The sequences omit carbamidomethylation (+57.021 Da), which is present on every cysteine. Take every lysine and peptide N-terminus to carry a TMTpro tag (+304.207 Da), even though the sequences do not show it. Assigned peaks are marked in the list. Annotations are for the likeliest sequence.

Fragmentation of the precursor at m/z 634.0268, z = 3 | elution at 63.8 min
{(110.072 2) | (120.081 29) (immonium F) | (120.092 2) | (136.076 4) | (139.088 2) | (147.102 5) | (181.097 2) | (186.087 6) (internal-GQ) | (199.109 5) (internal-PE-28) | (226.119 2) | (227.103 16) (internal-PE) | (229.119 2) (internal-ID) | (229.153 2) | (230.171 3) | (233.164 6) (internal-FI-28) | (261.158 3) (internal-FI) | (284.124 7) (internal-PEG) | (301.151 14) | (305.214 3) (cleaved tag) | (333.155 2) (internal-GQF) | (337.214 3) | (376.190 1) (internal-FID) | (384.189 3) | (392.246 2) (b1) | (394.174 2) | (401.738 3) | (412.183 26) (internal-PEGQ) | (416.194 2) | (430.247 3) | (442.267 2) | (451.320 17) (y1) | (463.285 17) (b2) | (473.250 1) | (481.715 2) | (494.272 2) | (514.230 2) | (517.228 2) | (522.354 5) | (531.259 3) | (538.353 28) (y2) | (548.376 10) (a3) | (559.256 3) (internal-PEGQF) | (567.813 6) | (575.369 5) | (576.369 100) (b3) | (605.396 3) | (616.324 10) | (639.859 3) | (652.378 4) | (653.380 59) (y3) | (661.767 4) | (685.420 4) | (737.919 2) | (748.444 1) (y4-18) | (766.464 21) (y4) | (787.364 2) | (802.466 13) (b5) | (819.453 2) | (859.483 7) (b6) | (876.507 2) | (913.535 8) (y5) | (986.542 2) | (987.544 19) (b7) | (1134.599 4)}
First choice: SAIPEGQFIDSK
Posterior probability: 0.99
Modified residues: only the fixed ones | Cleavages seen: 10 of 11 | Termini: one end was not made by the enzyme | Order not fixed by the main ion series: P4-E5

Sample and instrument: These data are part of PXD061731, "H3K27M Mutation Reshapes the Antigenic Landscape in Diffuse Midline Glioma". Sample: Homo sapiens. Experimental condition: strain: BT245; material: cells; genotype: H3K27M mutant (parental); health: diffuse midline glioma, H3K27-altered; treatment: untreated; medium: tumour stem medium; extract: HLA class I immunoprecipitation (W6/32). Proteins were cut into peptides with trypsin. The peptide ions were fragmented by HCD; the mass spectrometer was Orbitrap Exploris 480.